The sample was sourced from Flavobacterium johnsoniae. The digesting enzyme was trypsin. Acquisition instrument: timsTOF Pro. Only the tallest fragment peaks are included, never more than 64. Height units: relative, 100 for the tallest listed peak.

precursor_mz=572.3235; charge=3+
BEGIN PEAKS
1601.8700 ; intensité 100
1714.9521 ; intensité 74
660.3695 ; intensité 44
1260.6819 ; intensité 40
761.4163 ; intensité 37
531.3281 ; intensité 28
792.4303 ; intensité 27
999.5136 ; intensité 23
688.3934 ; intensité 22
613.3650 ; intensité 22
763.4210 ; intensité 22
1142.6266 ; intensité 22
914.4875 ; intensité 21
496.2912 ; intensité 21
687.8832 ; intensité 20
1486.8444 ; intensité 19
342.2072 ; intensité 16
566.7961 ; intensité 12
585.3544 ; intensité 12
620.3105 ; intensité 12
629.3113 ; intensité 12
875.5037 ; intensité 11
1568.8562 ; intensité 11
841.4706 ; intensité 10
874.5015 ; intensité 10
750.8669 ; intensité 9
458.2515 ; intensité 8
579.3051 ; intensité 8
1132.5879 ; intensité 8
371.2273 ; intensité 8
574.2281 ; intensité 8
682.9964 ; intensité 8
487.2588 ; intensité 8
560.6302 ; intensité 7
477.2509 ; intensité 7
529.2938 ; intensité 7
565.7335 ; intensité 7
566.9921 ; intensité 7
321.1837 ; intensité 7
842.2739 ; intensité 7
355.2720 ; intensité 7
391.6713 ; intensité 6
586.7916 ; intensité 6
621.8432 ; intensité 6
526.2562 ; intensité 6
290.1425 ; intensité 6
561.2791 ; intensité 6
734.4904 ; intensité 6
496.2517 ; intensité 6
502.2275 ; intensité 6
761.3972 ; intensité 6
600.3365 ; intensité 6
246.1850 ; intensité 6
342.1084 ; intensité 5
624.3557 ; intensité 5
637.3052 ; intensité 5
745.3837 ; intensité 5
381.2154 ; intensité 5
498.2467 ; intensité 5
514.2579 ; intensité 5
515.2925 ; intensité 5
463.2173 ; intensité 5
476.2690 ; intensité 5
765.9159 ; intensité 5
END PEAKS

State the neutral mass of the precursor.
That works out to 1713.949 Da: (m/z − 1.00728) × 3.

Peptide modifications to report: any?
No, there is none to report.

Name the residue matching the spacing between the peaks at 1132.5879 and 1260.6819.
Gap: 128.0940 | Match: lysine (K) | Residue mass: 128.0950

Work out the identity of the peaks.
531.3281: y4
660.3695: y5 +E
761.4163: y6 +T
381.2154: y6++
874.5015: y7 +L
1132.5879: y9 +EE
566.7961: y9++
1260.6819: y10 +K
1486.8444: y12 +LI
496.2912: y12+++
1601.8700: y13 +D
342.2072: b3 +IDL
841.4706: b7
1568.8562: b13
621.8432: y10-H2O++
792.4303: y13-H2O++
1714.9521: prec
355.2720: internal LIK
371.2273: internal IKE

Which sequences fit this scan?
IDLIKEELTEIRDK
Assignment confidence: 99%